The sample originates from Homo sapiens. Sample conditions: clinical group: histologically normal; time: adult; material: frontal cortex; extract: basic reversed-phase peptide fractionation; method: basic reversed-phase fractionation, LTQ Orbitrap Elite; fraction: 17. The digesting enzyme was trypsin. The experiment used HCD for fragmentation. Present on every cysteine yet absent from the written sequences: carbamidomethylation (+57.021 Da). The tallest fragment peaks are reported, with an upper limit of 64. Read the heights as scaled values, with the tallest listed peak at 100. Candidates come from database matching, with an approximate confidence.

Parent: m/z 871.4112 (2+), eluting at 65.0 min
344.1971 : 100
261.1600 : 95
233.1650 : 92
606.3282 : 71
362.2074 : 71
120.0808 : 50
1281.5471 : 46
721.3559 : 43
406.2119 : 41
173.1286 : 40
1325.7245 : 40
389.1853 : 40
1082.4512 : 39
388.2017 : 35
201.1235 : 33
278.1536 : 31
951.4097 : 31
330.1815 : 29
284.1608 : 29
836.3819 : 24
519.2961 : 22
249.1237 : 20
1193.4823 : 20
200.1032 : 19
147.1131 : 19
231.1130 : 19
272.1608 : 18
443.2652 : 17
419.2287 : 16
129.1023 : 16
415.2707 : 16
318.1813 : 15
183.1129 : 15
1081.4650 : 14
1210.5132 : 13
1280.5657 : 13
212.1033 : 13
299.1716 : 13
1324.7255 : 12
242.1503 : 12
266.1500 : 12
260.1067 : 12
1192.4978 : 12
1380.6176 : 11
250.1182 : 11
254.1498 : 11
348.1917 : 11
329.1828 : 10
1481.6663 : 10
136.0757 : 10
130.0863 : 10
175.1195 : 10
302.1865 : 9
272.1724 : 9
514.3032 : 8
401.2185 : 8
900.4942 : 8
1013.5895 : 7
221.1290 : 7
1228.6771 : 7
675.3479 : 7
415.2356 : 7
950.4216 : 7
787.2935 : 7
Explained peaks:
* 147.1131 = y1 +K
* 278.1536 = y2 +M
* 406.2119 = y3 +Q
* 519.2961 = y4 +I
* 606.3282 = y5 +S
* 721.3559 = y6 +N[Deamidated]
* 836.3819 = y7 +D
* 951.4097 = y8 +D
* 1082.4512 = y9 +M
* 1210.5132 = y10 +Q
* 1281.5471 = y11 +A
* 1380.6176 = y12 +V
* 1481.6663 = y13 +T
* 261.1600 = b2 +IF
* 362.2074 = b3 +T
* 129.1023 = y1-H2O
* 130.0863 = y1-NH3
* 388.2017 = y3-H2O
* 389.1853 = y3-NH3
* 1192.4978 = y10-H2O
* 1193.4823 = y10-NH3
* 344.1971 = b3-H2O
* 443.2652 = b4-H2O
* 514.3032 = b5-H2O
* 233.1650 = a2
* 173.1286 = internal TV-CO
* 183.1129 = internal TV-H2O
* 200.1032 = internal AQ
* 201.1235 = internal TV
* 221.1290 = internal FT-CO
* 231.1130 = internal FT-H2O
* 242.1503 = internal IQ
* 249.1237 = internal FT
* 254.1498 = internal TVA-H2O
* 260.1067 = internal QM
* 272.1608 = internal TVA
* 299.1716 = internal VAQ
* 329.1828 = internal SIQ
* 330.1815 = internal FTV-H2O
* 348.1917 = internal FTV
* 419.2287 = internal FTVA
* 120.0808 = immonium F
Putative peptide: IFTVAQMDDN[Deamidated]SIQMK (confidence 99%)
PTMs: deamidation on N10
Calculated mass: 1740.8063 Da
Mass error: +0.9 ppm
Bond coverage: 13 of 14
Observed mass: 1740.808 Da
Order not shown by the fragments: I1-F2